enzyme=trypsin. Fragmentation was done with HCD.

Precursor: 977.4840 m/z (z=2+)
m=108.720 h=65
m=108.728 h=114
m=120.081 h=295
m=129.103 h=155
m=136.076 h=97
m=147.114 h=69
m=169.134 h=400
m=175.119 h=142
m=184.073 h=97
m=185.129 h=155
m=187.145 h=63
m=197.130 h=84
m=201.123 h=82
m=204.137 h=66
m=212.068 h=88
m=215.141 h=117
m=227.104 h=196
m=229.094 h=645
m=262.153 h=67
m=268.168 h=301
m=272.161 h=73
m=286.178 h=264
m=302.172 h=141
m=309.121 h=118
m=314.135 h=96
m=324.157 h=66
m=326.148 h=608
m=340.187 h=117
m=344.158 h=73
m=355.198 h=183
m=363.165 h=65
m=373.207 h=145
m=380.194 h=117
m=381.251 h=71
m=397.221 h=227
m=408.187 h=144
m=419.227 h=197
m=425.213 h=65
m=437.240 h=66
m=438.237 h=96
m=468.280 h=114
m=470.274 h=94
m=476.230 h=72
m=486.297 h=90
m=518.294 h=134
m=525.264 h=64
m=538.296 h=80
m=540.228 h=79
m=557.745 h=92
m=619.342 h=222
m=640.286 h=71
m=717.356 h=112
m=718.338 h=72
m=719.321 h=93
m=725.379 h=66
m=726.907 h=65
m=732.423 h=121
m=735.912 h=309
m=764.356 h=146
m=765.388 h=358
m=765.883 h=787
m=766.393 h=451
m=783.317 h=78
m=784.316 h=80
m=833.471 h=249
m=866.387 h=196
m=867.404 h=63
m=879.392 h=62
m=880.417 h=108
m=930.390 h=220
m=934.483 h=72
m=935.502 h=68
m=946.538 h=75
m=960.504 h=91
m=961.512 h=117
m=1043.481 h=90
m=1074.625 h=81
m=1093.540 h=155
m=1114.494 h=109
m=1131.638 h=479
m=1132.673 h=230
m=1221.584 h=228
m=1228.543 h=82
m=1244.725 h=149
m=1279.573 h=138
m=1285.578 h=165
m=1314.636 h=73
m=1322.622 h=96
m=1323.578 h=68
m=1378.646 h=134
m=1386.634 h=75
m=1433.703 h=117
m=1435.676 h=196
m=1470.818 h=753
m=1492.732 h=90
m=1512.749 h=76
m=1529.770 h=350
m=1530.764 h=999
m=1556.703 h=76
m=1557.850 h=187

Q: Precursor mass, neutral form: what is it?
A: Multiplying (m/z − 1.00728) by 2 gives a neutral mass of 1952.953 Da.

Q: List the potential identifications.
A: NNPVPPELTLDYYGFSK
Probability correct: 0.99

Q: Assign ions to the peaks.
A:
Imm-F: 120.081
y1-H2O+: 129.103
Imm-Y: 136.076
y1+: 147.114
b2-NH3+: 212.068
b2+: 229.094
b3-NH3+: 309.121
int. PPE: 324.157
b3+: 326.148
int. PEL: 340.187
a4+: 397.221
b4-NH3+: 408.187
b4+: 425.213
int. PPEL: 437.240
y4+: 438.237
y6+: 764.356
y13++: 765.388
y7+: 879.392
y9+: 1093.540
y13-NH3+: 1512.749
y13+: 1529.770
b14-NH3+: 1556.703

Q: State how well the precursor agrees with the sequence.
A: A theoretical m/z of 977.4833 puts the error at +0.7 ppm.